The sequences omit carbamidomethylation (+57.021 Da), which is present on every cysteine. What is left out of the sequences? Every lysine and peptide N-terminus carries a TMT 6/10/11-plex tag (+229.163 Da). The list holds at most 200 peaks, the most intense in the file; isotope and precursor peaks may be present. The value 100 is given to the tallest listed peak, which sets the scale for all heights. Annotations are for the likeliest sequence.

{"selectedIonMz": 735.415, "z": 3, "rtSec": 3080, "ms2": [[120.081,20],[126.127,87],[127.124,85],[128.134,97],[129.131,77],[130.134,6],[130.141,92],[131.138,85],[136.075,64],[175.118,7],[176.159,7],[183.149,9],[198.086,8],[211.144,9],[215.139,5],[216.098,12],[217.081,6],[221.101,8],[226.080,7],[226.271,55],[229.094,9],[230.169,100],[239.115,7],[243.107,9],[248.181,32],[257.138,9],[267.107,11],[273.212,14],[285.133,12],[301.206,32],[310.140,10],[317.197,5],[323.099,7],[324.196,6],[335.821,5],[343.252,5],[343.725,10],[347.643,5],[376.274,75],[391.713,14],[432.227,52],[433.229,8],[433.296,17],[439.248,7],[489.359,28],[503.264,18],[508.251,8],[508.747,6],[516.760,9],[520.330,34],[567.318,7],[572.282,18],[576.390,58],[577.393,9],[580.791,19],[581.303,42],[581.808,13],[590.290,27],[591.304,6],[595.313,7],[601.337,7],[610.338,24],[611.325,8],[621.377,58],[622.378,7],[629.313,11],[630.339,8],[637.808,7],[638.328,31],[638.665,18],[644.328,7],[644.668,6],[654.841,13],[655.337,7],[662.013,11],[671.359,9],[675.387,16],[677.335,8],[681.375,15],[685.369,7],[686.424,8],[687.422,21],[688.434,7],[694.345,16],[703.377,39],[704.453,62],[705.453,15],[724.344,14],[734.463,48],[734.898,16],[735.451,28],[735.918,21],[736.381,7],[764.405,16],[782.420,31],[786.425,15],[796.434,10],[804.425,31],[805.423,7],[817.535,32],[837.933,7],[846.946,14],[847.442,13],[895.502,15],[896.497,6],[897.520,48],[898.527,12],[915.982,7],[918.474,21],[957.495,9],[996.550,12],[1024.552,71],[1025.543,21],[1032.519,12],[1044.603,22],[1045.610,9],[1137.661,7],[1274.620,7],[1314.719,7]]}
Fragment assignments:
y(1) 376.274
y(2) 489.359
y(3) 576.390
y(4) 704.453
y(5) 817.535
b(1) 317.197
b(2) 432.227
b(3) 503.264
b(4) 590.290
b(5) 703.377
b(6) 804.425
b(7) 918.474
b(8) 1032.519
b(10) 1274.620
y(4)-H2O 686.424
y(4)-NH3 687.422
y(4)-H2O 2+ 343.725
b(4)-H2O 572.282
b(5)-H2O 685.369
b(6)-H2O 786.425
a(5) 675.387
intact tag 230.169
reporter ion 126.127
reporter ion 127.124
reporter ion 128.134
reporter ion 129.131
reporter ion 130.134
reporter ion 130.141
reporter ion 131.138
b(2) iso1 433.229
y(3) iso1 577.393
y(4) iso1 705.453
b(6) iso1 805.423
Candidate: SN[Deamidated]ASLTNNQNLIQSLK
Est. probability: 99%
Formula: C88[13C]8H164N24[15N]2O32 | Monoisotopic mass: 2203.2214 Da | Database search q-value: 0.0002 | Residues the ladder does not order: Q9-N10

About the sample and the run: Origin (species): Homo sapiens. Recorded for this sample: strain: SaOS-2; material: osteosarcoma cells; tmt mix: MST4 overexpression and empty vector control, three replicates each. The protease here was trypsin. Acquisition: HCD on Orbitrap Fusion.